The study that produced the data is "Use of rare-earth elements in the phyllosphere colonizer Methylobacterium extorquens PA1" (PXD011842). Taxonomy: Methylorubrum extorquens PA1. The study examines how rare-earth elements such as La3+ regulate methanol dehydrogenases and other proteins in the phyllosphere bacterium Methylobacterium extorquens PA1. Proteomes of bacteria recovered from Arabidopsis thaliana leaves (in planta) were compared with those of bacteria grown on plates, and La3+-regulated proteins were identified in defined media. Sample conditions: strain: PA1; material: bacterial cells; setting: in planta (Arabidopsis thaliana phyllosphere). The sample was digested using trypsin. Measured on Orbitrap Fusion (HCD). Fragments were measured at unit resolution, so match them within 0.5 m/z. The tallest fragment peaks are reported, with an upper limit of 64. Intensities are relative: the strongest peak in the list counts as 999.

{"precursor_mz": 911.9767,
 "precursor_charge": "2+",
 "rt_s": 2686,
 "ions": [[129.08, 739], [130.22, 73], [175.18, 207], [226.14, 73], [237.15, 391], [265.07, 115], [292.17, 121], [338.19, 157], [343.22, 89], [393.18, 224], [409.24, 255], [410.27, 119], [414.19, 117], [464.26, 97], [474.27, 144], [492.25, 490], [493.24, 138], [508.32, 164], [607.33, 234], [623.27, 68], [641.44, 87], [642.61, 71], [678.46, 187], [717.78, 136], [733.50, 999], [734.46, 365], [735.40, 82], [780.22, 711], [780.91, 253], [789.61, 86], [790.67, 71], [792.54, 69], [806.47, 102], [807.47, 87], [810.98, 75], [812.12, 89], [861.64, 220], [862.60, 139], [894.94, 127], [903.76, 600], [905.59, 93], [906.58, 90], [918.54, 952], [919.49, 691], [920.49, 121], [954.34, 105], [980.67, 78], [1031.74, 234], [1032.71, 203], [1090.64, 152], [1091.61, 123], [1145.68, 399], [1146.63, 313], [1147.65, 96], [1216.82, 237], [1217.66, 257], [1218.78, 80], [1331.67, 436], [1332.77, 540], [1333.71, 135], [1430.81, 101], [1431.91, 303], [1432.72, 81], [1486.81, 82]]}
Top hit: TYKVDANIGQPQVAYR, secure, 99%
Modifications: none
Bond coverage: 12 of 15
Order not fixed by the main ion series: T1-Y2, G9-Q10, P11-Q12
Assignments: 175.18 y1, 237.15 a2, 265.07 b2, 338.19 y2, 393.18 b3, 409.24 y3, 464.26 a4, 474.27 b4-H2O, 492.25 b4, 493.24 b4 isotope, 508.32 y4, 607.33 b5, 678.46 b6, 733.50 y6, 734.46 y6 isotope, 780.22 y14²⁺, 792.54 b7, 861.64 y7 or y15²⁺, 905.59 b8, 918.54 y8, 919.49 y8 isotope, 1031.74 y9, 1090.64 b10, 1091.61 b10 isotope, 1145.68 y10, 1146.63 y10 isotope, 1216.82 y11, 1331.67 y12, 1430.81 y13